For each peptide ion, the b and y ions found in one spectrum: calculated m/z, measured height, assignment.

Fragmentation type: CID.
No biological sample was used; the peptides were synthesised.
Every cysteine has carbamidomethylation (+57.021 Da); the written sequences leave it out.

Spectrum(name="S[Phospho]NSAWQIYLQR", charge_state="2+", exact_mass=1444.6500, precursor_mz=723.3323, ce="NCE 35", msms={282.049: (30, "b2"), 303.178: (140, "y2"), 346.708: (20, "y5++"), 369.081: (40, "b3"), 416.262: (320, "y3"), 440.118: (110, "b4"), 503.777: (80, "y7++"), 539.296: (50, "y8++"), 579.325: (1000, "y4"), 582.812: (80, "y9++"), 626.197: (140, "b5"), 692.409: (590, "y5"), 754.256: (50, "b6"), 820.468: (460, "y6"), 867.340: (130, "b7"), 1006.547: (400, "y7"), 1030.403: (70, "b8"), 1077.584: (120, "y8"), 1143.487: (30, "b9"), 1164.616: (50, "y9"), 1271.546: (60, "b10")})

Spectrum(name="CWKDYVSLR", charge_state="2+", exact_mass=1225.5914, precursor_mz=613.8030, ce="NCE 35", msms={288.203: (76, "y2"), 295.623: (19, "b4++"), 319.187: (490, "y5++"), 347.117: (245, "b2"), 375.235: (245, "y3"), 376.701: (38, "y6++"), 440.748: (189, "y7++"), 470.205: (38, "b7++"), 474.303: (208, "y4"), 475.212: (76, "b3"), 526.747: (57, "b8++"), 533.788: (132, "y8++"), 590.239: (321, "b4"), 637.367: (679, "y5"), 752.394: (1000, "y6"), 753.302: (283, "b5"), 852.371: (76, "b6"), 880.489: (887, "y7"), 939.403: (38, "b7"), 1052.487: (76, "b8")})

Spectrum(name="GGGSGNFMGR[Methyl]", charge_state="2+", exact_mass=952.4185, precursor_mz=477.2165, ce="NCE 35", msms={172.072: (120, "b3"), 189.135: (280, "y1"), 246.156: (500, "y2"), 259.104: (160, "b4"), 316.125: (70, "b5"), 319.658: (20, "y5++"), 348.168: (50, "y6++"), 377.197: (1000, "y3"), 391.684: (220, "y7++"), 420.195: (610, "y8++"), 430.168: (330, "b6"), 448.706: (160, "y9++"), 524.265: (750, "y4"), 577.237: (170, "b7"), 638.308: (320, "y5"), 695.329: (640, "y6"), 708.277: (140, "b8"), 765.298: (230, "b9"), 782.361: (150, "y7"), 839.383: (50, "y8"), 896.404: (10, "y9")})

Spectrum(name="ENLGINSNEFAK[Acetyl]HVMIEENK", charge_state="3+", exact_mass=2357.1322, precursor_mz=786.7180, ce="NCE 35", msms={244.093: (10, "b2"), 357.177: (30, "b3"), 414.198: (20, "b4"), 431.721: (20, "y7++"), 500.250: (20, "y8++"), 519.241: (20, "y4"), 527.282: (50, "b5"), 585.303: (40, "y9++"), 620.821: (60, "y10++"), 632.325: (30, "y5"), 641.325: (20, "b6"), 680.331: (20, "b12++"), 694.356: (100, "y11++"), 728.357: (20, "b7"), 748.860: (30, "b13++"), 758.877: (100, "y12++"), 763.365: (60, "y6"), 815.898: (30, "y13++"), 842.400: (10, "b8"), 859.414: (190, "y14++"), 862.434: (20, "y7"), 863.914: (30, "b15++"), 916.436: (1000, "y15++"), 920.457: (20, "b16++"), 971.443: (10, "b9"), 972.978: (100, "y16++"), 984.978: (20, "b17++"), 999.493: (20, "y8"), 1001.489: (420, "y17++"), 1049.499: (40, "b18++"), 1058.031: (190, "y18++"), 1106.521: (30, "b19++"), 1115.052: (10, "y19++")})

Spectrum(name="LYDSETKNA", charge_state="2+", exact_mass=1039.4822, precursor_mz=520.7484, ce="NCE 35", msms={204.098: (130, "y2"), 217.124: (20, "y4++"), 277.155: (370, "b2"), 332.193: (70, "y3"), 382.675: (20, "y7++"), 392.182: (200, "b3"), 419.203: (20, "b7++"), 433.241: (270, "y4"), 464.206: (50, "y8++"), 476.225: (920, "b8++"), 479.214: (60, "b4"), 562.283: (100, "y5"), 608.256: (130, "b5"), 649.315: (180, "y6"), 709.304: (70, "b6"), 764.342: (1000, "y7"), 837.399: (420, "b7"), 927.405: (40, "y8"), 951.442: (40, "b8")})

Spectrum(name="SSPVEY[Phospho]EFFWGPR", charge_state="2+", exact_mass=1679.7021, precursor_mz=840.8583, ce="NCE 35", msms={272.124: (143, "b3"), 329.193: (857, "y3"), 371.193: (143, "b4"), 500.235: (107, "b5"), 515.273: (1000, "y4"), 591.244: (71, "y8++"), 655.766: (143, "y9++"), 662.341: (786, "y5"), 743.265: (286, "b6"), 797.342: (929, "y12++"), 809.409: (1000, "y6"), 872.307: (214, "b7"), 938.452: (357, "y7"), 1019.376: (286, "b8"), 1166.444: (536, "b9"), 1181.482: (607, "y8"), 1310.524: (464, "y9"), 1352.523: (750, "b10"), 1409.593: (179, "y10"), 1506.645: (143, "y11")})

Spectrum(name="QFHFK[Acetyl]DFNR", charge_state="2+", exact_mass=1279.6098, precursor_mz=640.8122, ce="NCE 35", msms={276.134: (60, "b2"), 289.162: (30, "y2"), 361.185: (10, "y5++"), 365.687: (20, "b5++"), 413.193: (150, "b3"), 423.201: (30, "b6++"), 434.719: (20, "y6++"), 436.230: (510, "y3"), 496.735: (30, "b7++"), 503.249: (1000, "y7++"), 551.257: (200, "y4"), 553.756: (50, "b8++"), 560.262: (70, "b4"), 576.783: (230, "y8++"), 721.363: (210, "y5"), 730.367: (60, "b5"), 845.394: (160, "b6"), 868.431: (420, "y6"), 992.462: (20, "b7"), 1005.490: (340, "y7"), 1106.505: (40, "b8"), 1152.558: (70, "y8")})